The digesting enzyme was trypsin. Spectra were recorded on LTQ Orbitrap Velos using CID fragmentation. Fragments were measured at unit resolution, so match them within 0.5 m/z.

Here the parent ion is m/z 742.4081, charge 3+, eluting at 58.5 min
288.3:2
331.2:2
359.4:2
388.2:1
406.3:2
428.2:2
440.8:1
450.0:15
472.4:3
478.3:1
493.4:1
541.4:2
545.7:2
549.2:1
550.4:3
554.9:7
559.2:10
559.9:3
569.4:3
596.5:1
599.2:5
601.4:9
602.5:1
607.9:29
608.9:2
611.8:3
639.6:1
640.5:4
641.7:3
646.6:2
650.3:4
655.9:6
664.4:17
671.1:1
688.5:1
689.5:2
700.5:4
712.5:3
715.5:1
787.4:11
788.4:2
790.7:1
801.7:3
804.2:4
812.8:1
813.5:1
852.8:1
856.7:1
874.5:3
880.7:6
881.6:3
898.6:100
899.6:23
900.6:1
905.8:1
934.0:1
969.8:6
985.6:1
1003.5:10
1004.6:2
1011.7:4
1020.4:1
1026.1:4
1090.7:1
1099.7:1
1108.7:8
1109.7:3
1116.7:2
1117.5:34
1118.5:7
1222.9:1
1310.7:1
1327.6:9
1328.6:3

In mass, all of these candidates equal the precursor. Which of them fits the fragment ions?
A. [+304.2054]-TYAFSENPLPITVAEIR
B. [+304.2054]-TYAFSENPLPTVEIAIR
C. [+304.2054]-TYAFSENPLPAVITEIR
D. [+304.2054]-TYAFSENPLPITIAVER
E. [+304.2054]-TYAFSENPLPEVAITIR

Answer: B
Totals of matched b and y ions: 18 for A, 21 for B, 17 for C, 17 for D and 17 for E.

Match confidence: 99%
Peak identities:
- y2, 288.3
- y3, 359.4
- y8(2+), 450.0
- y4, 472.4
- y10(2+), 554.9
- b7(2+), 559.2
- b2, 569.4
- y5, 601.4
- y5 iso1, 602.5
- b8(2+), 607.9
- b3, 640.5
- b9(2+), 664.4
- y6, 700.5
- b4, 787.4
- b4 iso1, 788.4
- b5, 874.5
- y8, 898.6
- y8 iso1, 899.6
- b15(2+), 969.8
- b6, 1003.5
- b6 iso1, 1004.6
- y9, 1011.7
- b16(2+), 1026.1
- y10, 1108.7
- y10 iso1, 1109.7
- b7, 1117.5
- b7 iso1, 1118.5
- b9, 1327.6
- b9 iso1, 1328.6